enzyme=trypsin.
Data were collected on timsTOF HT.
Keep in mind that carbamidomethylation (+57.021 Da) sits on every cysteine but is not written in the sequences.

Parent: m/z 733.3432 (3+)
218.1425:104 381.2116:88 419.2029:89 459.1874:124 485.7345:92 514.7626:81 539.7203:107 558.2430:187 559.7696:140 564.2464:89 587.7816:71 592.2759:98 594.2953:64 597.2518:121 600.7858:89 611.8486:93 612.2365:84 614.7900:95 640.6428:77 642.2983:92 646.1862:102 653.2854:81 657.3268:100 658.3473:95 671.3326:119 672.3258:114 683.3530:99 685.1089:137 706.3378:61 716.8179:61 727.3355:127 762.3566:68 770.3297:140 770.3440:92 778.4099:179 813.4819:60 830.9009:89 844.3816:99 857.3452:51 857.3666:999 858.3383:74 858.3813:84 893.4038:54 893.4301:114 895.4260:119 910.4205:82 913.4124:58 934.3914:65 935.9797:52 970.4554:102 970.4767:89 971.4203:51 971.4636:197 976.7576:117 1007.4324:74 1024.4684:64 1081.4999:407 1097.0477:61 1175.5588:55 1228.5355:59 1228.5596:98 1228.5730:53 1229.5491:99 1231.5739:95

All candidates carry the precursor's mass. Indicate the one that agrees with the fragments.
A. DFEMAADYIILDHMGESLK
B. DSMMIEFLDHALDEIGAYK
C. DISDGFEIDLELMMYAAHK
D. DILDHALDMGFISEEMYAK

DILDHALDMGFISEEMYAK, labeled D. Compare the matched b and y ions: 0 for A, 2 for B, 0 for C and 15 for D.

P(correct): 99%
Peak labels: 381.2116 (y3), 485.7345 (y8²⁺), 587.7816 (y10²⁺), 594.2953 (b5), 614.7900 (b11²⁺), 653.2854 (y11²⁺), 671.3326 (b12²⁺), 727.3355 (p-H2O³⁺), 770.3440 (y6), 778.4099 (b7), 857.3666 (y7), 893.4301 (b8), 970.4554 (y8), 1024.4684 (b9), 1081.4999 (b10), 1228.5730 (b11)